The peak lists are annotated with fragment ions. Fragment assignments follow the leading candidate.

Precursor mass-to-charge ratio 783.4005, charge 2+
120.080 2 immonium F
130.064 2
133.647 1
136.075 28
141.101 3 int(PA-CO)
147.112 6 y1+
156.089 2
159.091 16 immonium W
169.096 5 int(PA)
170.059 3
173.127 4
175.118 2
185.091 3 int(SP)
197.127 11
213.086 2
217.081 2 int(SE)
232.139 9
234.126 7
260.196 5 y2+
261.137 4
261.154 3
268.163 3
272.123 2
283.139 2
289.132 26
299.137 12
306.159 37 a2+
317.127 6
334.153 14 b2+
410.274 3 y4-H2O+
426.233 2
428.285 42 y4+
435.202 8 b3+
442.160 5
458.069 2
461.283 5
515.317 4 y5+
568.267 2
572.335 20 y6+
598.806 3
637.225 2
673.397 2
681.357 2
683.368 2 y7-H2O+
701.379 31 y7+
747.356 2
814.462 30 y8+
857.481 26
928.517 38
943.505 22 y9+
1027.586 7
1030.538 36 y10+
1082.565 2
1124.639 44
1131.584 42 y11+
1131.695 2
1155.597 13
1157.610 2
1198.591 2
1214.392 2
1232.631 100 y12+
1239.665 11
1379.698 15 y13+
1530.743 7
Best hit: WFTTSEIEGSPALK 90%
Error: +5.8 ppm
Matched intensity: 59%
Cleavages seen: 12 of 13
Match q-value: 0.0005

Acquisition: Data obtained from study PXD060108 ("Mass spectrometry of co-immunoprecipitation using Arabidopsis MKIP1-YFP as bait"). Source organism: Arabidopsis thaliana. Experimental condition: strain: Col-0; extract: anti-YFP co-immunoprecipitate. The proteins had been digested by trypsin. The peptides were measured on Q Exactive. Where isotope peaks gave a fragment's charge, it was converted to its singly charged m/z.